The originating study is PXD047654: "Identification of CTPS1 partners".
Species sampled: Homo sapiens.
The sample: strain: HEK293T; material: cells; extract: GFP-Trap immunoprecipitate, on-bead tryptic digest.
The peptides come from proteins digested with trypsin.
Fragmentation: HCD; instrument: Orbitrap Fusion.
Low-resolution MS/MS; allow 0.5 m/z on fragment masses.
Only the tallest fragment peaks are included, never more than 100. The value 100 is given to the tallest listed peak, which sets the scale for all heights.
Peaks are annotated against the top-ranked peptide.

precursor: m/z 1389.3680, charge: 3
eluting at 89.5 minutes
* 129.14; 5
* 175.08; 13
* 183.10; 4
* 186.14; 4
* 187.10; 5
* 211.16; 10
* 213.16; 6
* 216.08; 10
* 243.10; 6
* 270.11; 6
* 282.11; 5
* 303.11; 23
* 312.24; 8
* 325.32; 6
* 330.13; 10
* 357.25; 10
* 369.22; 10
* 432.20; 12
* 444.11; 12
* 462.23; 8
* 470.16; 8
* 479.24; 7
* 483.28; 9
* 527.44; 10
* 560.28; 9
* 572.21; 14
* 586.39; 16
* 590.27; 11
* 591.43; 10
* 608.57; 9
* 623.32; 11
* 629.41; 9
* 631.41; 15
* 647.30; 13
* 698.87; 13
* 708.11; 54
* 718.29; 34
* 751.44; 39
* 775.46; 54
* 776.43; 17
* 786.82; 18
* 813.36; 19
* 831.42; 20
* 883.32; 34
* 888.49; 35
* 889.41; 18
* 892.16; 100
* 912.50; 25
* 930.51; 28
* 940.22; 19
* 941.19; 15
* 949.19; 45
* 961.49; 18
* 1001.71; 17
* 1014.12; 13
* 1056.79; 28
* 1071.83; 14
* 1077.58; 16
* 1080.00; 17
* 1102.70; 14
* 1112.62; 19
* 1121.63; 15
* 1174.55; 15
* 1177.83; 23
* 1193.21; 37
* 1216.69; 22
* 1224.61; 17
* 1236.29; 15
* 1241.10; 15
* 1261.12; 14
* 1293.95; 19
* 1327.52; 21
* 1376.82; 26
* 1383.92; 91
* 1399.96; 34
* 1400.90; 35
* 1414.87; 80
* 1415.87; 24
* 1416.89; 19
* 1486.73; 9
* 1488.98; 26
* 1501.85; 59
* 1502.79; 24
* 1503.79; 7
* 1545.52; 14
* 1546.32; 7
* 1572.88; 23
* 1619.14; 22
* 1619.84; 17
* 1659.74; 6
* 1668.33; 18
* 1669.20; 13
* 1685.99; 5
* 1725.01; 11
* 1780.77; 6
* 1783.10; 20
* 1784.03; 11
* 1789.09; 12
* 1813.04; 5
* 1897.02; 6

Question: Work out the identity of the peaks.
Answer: 175.08 y(1), 303.11 y(2), 432.20 y(3), 560.28 y(4), 631.41 y(5), 775.46 y(7), 888.49 y(8), 1001.71 y(9), 1102.70 y(10), 1216.69 y(11), 1414.87 y(13), 708.11 y(13)++, 1501.85 y(14), 751.44 y(14)++, 1572.88 y(15), 1685.99 y(16), 1783.10 y(17), 892.16 y(17)++, 1897.02 y(18), 949.19 y(18)++, 1056.79 y(20)++, 1177.83 y(22)++, 1488.98 y(27)++, 1545.52 y(28)++, 1619.14 y(29)++, 1668.33 y(30)++, 1789.09 y(33)++, 1293.95 y(36)+++, 1327.52 y(37)+++, 187.10 b(2), 462.23 b(5), 590.27 b(6), 647.30 b(7), 718.29 b(8), 831.42 b(9), 930.51 b(10), 1077.58 b(11), 1813.04 b(17), 1071.83 b(20)++, 1241.10 b(23)++, 1376.82 b(26)++, 270.11 b(3)-H2O, 357.25 b(4)-H2O, 444.11 b(5)-H2O, 572.21 b(6)-H2O, 813.36 b(9)-H2O, 912.50 b(10)-H2O, 1725.01 b(33)++ or y(31)++, 776.43 y(7) isotope, 889.41 y(8) isotope, 1415.87 y(13) isotope, 1784.03 y(17) isotope

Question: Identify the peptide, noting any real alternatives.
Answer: ADTSSQGALVFLSKDYEIESQNPLASPTNTLLGSAKEQR
Estimated confidence: 0.99

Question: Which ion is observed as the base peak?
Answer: Peak m/z 892.16 -> y(17)++: the last 17 residues (PLASPTNTLLGSAKEQR), charge 2+.

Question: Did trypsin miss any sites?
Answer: Yes, 2; the enzyme did not cut after K14 and K36.